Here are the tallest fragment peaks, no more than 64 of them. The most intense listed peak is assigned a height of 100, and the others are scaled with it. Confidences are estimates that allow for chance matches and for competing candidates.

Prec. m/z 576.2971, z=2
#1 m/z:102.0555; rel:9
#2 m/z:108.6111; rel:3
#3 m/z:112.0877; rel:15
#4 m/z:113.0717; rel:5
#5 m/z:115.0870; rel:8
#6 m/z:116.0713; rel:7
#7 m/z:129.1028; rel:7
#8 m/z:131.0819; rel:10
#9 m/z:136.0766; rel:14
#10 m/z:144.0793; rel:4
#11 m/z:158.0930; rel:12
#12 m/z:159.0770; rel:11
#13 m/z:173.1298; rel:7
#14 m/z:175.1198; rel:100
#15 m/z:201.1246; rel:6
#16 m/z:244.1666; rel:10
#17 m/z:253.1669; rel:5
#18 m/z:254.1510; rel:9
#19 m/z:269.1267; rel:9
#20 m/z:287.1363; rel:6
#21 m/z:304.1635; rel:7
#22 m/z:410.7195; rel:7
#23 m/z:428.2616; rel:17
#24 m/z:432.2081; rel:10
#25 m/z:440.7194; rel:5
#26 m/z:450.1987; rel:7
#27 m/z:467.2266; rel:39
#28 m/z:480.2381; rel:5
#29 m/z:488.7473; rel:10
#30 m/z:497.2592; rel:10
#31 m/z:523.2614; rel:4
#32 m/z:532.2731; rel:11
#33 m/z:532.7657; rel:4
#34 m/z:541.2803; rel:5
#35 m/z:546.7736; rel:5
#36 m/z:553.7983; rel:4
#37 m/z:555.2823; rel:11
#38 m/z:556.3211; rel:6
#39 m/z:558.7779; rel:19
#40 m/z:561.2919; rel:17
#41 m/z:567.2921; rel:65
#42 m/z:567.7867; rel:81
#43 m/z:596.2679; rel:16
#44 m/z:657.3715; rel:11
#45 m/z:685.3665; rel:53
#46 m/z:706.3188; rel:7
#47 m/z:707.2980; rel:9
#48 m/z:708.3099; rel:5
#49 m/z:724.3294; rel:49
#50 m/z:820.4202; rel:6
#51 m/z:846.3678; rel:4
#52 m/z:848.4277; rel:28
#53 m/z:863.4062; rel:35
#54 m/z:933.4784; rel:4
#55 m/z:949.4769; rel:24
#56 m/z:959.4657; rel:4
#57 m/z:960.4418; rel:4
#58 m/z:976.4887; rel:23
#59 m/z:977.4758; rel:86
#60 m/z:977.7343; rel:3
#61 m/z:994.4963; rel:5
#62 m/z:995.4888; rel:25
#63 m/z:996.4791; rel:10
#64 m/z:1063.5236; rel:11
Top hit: ASLRQEYER (99%)
Modified residues: none | Elemental formula: C48H78N16O17 | Theoretical neutral mass: 1150.5731 Da | Intensity explained: 81% | Cleavages seen: 7 of 8 | Protein: Nitrate reductase delta subunit (DEACI_1725, A0A8S0W9G8) | Position in protein: 52-60 | Observed mass: 1150.580 Da | Order not fixed by the main ion series: A1-S2
Peaks accounted for: {"y1": 175.1198, "b8": 977.4758, "prec-NH3^2+": 567.7867, "prec-H2O^2+": 567.2921, "b6": 685.3665, "y5": 724.3294, "y3": 467.2266, "y6-NH3": 863.4062, "b7": 848.4277, "a8": 949.4769, "y7-NH3": 976.4887, "b4": 428.2616, "y4": 596.2679, "imm(R-NH3)": 112.0877, "imm(Y)": 136.0766, "y1-NH3": 158.0930, "b2": 159.0770, "a6": 657.3715, "y8-NH3": 1063.5236, "y7^2+": 497.2592, "y6-NH3^2+": 432.2081, "a3": 244.1666, "a2": 131.0819, "y7-NH3^2+": 488.7473, "y5-NH3": 707.2980, "b3-H2O": 254.1510, "imm(E)": 102.0555, "y2": 304.1635, "y5-H2O": 706.3188, "y3-NH3": 450.1987, "int(SL-CO)": 173.1298, "y2-NH3": 287.1363, "b5": 556.3211, "int(SL)": 201.1246, "b8-H2O^2+": 480.2381, "y6^2+": 440.7194, "b8-H2O": 959.4657, "b8-NH3": 960.4418}

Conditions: The sample under study is from Acididesulfobacillus acetoxydans. The sample: strain: DSM 29876; material: cells; medium: anoxic basal medium with glycerol and yeast extract; time: mid-exponential phase; treatment: nitrate as electron acceptor (20 mM nitrate). Enzymatic digestion was performed using trypsin. MS2 spectra: HCD, acquired on Orbitrap Exploris 480.